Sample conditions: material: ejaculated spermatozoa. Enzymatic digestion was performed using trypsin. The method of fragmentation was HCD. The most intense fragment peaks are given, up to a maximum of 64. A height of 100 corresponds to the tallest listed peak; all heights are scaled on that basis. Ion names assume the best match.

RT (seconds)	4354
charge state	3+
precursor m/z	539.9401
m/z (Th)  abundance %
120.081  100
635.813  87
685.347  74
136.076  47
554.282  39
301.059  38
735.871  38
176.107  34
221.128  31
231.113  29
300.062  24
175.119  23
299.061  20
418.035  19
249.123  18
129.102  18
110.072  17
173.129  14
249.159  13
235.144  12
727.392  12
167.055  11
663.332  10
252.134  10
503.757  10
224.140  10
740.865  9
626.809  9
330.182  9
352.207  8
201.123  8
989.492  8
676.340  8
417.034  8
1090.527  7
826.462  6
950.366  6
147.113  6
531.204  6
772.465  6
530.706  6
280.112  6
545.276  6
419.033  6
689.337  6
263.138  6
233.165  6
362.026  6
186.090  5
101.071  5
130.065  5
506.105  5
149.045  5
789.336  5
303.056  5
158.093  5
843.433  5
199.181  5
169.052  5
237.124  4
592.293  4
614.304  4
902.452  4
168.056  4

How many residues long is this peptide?
Residues: 13.

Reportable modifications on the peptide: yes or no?
No reportable modification.

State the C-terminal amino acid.
The residue is arginine (R).

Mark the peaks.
{"y1": 175.119, "y5(2+)": 352.207, "y8(2+)": 503.757, "y9(2+)": 554.282, "y10(2+)": 635.813, "y11(2+)": 685.347, "y12(2+)": 735.871, "b2": 249.123, "y1-NH3": 158.093, "y7-NH3": 902.452, "y9-NH3": 1090.527, "y9-H2O(2+)": 545.276, "y10-H2O(2+)": 626.809, "y11-H2O(2+)": 676.340, "b2-H2O": 231.113, "b3-H2O": 330.182, "a2": 221.128, "internal TV-CO": 173.129, "internal TV": 201.123, "internal VY-CO": 235.144, "internal VY": 263.138, "imm Q": 101.071, "imm F": 120.081, "imm Y": 136.076}

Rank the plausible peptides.
FTVYTSSELQMRR (prob. 99%)

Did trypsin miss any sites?
The chain stayed uncut after R12, which makes 1.

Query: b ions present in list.
b2.

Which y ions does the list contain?
y1, y5, y8, y9, y10, y11 and y12.

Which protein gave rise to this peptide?
Sperm acrosome membrane-associated protein 1 (SPACA1, Q9HBV2), residues 197 to 209.